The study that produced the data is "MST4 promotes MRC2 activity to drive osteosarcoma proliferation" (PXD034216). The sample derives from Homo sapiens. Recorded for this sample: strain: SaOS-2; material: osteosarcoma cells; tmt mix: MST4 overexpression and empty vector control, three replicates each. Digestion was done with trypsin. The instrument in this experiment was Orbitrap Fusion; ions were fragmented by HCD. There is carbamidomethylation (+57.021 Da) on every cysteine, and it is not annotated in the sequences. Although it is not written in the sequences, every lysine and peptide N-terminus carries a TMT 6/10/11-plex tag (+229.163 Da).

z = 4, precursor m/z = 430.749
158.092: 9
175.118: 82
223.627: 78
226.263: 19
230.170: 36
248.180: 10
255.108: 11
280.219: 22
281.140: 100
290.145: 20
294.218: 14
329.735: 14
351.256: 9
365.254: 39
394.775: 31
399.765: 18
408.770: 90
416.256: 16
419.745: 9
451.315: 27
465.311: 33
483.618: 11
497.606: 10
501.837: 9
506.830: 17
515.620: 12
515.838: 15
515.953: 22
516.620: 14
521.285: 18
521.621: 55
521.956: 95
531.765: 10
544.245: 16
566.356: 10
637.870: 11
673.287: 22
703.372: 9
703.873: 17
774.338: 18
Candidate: KAASLTEDRDR
Certainty: firm
Calculated monoisotopic mass: 1718.9681 Da
Bond coverage: 10 of 10
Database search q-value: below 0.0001
Protein match: Eukaryotic translation initiation factor 4 gamma 1 (EIF4G1, Q04637)
Residues: 1206-1216
Explained peaks:
158.092	y1-NH3
175.118	y1
223.627	y3²⁺
230.170	cleaved tag
281.140	y4²⁺
290.145	y2
294.218	b1²⁺
329.735	b2²⁺
365.254	b3²⁺
399.765	b4-H2O²⁺
408.770	b4²⁺
465.311	b5²⁺
506.830	b6-H2O²⁺
515.838	b6²⁺
515.953	b10³⁺
531.765	y9²⁺
544.245	y4-NH3
637.870	b8²⁺
673.287	y5-NH3
774.338	y6-NH3